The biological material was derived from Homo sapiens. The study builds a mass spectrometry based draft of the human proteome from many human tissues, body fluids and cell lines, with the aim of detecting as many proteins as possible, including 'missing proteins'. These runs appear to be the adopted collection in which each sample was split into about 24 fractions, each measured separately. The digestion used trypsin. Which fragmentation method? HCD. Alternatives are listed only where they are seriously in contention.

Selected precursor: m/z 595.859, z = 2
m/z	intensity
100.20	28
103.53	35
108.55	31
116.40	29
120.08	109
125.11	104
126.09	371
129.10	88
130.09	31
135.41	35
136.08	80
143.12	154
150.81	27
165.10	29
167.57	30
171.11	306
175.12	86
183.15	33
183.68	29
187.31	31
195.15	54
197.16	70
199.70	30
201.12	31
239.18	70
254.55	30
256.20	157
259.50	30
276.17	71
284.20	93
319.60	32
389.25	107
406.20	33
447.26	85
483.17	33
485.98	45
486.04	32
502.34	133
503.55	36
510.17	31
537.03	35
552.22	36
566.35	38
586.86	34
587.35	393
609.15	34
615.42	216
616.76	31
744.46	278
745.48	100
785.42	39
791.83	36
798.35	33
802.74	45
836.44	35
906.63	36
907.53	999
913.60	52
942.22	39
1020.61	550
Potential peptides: {"[+42.0106]-KLYELIITR": "almost certain, 99%"}
Mods: acetylation on the N-terminus; Formula: C56H95N13O15; Calculated monoisotopic mass: 1189.7071 Da; Bonds covered: 8 of 8; Protein match: Calpain-1 catalytic subunit (CAPN1, P07384); Observed mass: 1189.703 Da; Order not fixed by the main ion series: none
Marked peaks:
- Imm-Y, 136.08
- a1, 143.12
- b1, 171.11
- y1, 175.12
- a2, 256.20
- y2, 276.17
- b2, 284.20
- y3, 389.25
- internal LYE, 406.20
- b3, 447.26
- y4, 502.34
- precursor-H2O²⁺, 586.86
- precursor-NH3²⁺, 587.35
- y5, 615.42
- y6, 744.46
- y7, 907.53
- y8, 1020.61